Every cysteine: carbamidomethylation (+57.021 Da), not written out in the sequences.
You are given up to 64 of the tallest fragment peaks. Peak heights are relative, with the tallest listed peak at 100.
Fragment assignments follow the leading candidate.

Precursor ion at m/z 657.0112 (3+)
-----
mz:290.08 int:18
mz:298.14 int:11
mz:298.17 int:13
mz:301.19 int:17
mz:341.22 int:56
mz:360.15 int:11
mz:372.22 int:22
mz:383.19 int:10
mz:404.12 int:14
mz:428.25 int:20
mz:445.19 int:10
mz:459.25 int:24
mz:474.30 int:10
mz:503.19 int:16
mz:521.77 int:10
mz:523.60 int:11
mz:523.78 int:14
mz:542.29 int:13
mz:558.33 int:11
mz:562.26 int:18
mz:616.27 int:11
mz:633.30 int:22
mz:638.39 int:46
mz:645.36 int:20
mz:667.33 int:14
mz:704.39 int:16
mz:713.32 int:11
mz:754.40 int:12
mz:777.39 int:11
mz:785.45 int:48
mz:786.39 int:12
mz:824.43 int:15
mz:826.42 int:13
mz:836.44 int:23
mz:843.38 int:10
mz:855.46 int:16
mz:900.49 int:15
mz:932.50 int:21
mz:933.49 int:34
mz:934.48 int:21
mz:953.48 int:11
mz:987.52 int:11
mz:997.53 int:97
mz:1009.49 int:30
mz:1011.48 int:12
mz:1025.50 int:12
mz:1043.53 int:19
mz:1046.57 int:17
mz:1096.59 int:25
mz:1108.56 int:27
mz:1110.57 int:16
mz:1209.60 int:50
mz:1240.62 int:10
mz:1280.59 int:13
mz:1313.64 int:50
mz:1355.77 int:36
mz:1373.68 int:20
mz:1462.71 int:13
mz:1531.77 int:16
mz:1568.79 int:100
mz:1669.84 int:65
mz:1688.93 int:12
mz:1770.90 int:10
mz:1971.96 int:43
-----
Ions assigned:
  301.19 y3 +PGK
  372.22 y4 +A
  459.25 y5 +S
  558.33 y6 +V
  645.36 y7 +S
  1009.49 y11
  1108.56 y12 +V
  1209.60 y13 +T
  1568.79 y16 +PVY
  1669.84 y17 +T
  826.42 y17-18^2
  298.17 int. VTP
Candidate sequences:
- VTVTPVYTVGEGVSVSAPGK and a sodium ion in place of a proton (+21.982 Da), position not fixed by the fragments | 90%
From protein: Collagen alpha-1(XIV) chain (Col14a1, Q80X19)
Position in protein: 807-826
Protein's organism: Mus musculus

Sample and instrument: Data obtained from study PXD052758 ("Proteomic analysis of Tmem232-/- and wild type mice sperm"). Sampled organism(s): Mus musculus. The sample: material: sperm from caudal epididymis; time: 8 weeks old; multiplexed genotypes: Tmem232 knockout and wild type. The digesting enzyme was trypsin. MS instrument: timsTOF Pro. The software merged each recognised isotope cluster into one peak at charge 1.